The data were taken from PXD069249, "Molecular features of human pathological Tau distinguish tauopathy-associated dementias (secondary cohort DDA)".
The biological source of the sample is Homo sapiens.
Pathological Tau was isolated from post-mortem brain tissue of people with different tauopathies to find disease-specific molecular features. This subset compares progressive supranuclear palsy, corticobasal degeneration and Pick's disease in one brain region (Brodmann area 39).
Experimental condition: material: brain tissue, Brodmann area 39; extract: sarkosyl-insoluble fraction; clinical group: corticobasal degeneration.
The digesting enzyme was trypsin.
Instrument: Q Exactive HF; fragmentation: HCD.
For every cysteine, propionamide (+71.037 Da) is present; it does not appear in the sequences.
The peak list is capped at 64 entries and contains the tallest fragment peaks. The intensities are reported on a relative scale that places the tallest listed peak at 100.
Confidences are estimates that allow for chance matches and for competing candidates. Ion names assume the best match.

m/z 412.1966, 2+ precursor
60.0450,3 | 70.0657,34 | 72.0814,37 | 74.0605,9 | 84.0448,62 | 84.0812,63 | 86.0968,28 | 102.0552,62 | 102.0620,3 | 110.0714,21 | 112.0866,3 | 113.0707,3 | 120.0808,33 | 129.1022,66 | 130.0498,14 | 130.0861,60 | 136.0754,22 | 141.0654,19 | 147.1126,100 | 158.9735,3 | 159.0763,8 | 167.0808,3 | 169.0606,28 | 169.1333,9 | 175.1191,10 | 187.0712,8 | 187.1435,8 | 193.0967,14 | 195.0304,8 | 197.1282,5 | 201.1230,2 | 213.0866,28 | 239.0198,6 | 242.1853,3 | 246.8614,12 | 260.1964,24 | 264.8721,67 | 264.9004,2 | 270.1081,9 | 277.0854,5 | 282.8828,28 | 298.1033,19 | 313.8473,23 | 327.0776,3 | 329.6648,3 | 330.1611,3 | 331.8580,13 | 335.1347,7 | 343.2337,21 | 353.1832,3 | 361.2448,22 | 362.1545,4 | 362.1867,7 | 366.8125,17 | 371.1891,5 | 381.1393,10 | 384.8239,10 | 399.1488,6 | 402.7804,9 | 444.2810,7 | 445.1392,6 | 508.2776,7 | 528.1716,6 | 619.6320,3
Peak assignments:
  147.11 y(1)
  260.20 y(2)
  361.24 y(3)
  508.28 y(4)
  187.07 b(2)
  129.10 y(1)-H2O
  130.09 y(1)-NH3
  242.19 y(2)-H2O
  343.23 y(3)-H2O
  444.28 y(4)-CH4SO
  169.06 b(2)-H2O
  298.10 b(3)-H2O
  399.15 b(4)-CH4SO
  445.14 b(4)-H2O
  102.06 a(1)
  159.08 a(2)
  74.06 imm(T)
  84.04 imm(E-H2O)
  84.08 imm(K-NH3)
  86.10 imm(L/I)
Interpretation: EGEM[Oxidation]TLK (secure)
Modified residues: oxidation on M4
Monoisotopic mass: 822.3793 Da
Error: -0.8 ppm
Explained intensity: 53%
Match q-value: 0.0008
Protein: Proteasome subunit alpha type-4 (PSMA4, P25789)
Protein's organism: Homo sapiens
Precursor neutral mass: 822.379 Da
Order taken from the database: E1-G2